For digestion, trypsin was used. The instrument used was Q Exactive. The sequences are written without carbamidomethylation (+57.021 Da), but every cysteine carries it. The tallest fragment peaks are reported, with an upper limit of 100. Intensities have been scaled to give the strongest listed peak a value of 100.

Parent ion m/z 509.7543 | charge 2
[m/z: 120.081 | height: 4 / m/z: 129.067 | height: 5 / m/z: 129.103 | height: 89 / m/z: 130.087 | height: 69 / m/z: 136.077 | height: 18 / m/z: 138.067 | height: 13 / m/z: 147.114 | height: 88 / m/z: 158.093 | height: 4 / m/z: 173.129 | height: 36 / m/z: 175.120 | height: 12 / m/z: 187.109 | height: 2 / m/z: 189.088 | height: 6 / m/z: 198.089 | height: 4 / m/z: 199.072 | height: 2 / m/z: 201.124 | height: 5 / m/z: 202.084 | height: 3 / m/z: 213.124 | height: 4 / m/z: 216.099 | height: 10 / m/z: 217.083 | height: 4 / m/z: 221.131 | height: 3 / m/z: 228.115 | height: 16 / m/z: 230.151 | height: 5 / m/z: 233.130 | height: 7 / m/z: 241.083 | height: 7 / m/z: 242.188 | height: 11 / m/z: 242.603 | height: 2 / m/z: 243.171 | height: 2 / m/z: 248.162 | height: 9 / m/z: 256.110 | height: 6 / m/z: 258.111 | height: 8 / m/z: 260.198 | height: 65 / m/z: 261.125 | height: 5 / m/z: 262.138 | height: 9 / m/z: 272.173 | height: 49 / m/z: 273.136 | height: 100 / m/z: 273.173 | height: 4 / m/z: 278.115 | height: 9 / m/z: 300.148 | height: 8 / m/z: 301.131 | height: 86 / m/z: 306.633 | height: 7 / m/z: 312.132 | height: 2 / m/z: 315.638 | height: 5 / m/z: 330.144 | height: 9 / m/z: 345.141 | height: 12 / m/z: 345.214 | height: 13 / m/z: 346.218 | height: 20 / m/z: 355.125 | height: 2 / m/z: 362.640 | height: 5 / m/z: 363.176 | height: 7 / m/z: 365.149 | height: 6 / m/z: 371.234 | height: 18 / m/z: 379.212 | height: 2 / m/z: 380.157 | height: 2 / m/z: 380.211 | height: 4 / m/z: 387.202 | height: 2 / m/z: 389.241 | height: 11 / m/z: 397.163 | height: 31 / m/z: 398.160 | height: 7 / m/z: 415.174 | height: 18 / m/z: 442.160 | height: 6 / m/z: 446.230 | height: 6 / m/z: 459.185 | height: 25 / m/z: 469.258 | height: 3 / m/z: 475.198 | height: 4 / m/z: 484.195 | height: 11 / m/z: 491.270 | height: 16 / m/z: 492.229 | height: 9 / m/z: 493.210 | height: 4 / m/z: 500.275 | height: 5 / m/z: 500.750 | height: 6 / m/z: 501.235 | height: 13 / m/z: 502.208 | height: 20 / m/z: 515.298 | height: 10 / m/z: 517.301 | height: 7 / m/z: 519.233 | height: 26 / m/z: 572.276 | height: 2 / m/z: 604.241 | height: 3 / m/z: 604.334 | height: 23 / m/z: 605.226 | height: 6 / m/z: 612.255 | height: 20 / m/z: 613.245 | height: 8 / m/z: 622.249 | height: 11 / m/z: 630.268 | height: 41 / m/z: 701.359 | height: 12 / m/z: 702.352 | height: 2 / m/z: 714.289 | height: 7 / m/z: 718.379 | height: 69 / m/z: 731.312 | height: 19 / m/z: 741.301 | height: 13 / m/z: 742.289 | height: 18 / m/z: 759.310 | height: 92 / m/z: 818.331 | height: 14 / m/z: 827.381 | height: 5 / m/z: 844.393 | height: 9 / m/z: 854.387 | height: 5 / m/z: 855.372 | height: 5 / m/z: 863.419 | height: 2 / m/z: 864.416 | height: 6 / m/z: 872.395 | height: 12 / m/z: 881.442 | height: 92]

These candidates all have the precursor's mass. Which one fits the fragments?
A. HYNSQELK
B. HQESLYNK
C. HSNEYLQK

A. Looking at matched b and y ions, we get 15 for A, 3 for B and 3 for C.

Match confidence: 99%
Fragment ions:
273.14  a2
881.44  y7
759.31  b6
129.10  y1-H2O
147.11  y1
301.13  b2
718.38  y6
130.09  y1-NH3
260.20  y2
630.27  b5
397.16  b3-H2O
459.19  internal NSQE
604.33  y5
612.26  b5-H2O
502.21  b4
731.31  a6
415.17  b3
136.08  imm(Y)
371.23  y3-H2O
742.29  b6-NH3
741.30  b6-H2O
501.24  precursor-NH3++
872.40  b7
345.14  internal SQE
701.36  y6-NH3
484.20  b4-H2O
242.19  y2-H2O
389.24  y3
216.10  internal SQ
278.12  internal YN
330.14  internal NSQ
613.25  b5-NH3
258.11  internal QE
306.63  b5-H2O++
517.30  y4
864.42  y7-NH3
500.75  precursor-H2O++
365.15  internal YNS
500.28  y4-NH3
855.37  b7-NH3
854.39  b7-H2O
315.64  b5++
198.09  internal SQ-H2O
493.21  internal YNSQ
202.08  internal NS
312.13  internal NSQ-H2O
242.60  b4-H2O++
380.16  b6++
243.17  y2-NH3